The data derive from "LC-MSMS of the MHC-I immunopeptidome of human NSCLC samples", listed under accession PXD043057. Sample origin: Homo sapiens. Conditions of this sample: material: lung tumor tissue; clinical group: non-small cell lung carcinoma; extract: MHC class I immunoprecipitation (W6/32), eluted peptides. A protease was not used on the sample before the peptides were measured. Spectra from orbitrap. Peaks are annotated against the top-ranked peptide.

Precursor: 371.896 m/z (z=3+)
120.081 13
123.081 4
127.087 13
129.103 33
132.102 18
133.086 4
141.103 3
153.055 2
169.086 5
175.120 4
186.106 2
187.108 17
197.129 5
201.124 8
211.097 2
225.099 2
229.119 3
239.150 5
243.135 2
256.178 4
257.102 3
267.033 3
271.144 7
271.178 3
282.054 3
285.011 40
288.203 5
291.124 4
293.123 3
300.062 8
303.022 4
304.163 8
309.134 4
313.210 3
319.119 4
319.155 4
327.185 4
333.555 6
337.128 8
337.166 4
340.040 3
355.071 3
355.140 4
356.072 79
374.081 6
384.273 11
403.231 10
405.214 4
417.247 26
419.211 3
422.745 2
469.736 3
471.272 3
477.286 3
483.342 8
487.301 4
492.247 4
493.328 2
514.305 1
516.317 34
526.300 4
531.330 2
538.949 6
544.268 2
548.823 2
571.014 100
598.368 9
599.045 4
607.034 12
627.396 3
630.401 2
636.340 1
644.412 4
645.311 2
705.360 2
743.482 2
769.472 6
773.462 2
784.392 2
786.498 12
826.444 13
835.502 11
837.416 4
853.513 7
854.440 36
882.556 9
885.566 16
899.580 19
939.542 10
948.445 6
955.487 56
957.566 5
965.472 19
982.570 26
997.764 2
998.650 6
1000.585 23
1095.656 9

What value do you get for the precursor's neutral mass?
With 1.00728 as the proton mass, (m/z − 1.00728) × 3 = 1112.666 Da.

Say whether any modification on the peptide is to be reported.
No.

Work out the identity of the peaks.
132.102 → y1
288.203 → y2
417.247 → y3
516.317 → y4
644.412 → y5
743.482 → y6
899.580 → y7
998.650 → y8
333.555 → y8+++
186.106 → b3++
598.368 → b5
271.178 → y2-NH3
882.556 → y7-NH3
187.108 → a2

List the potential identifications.
* DVRVKVERL [confident]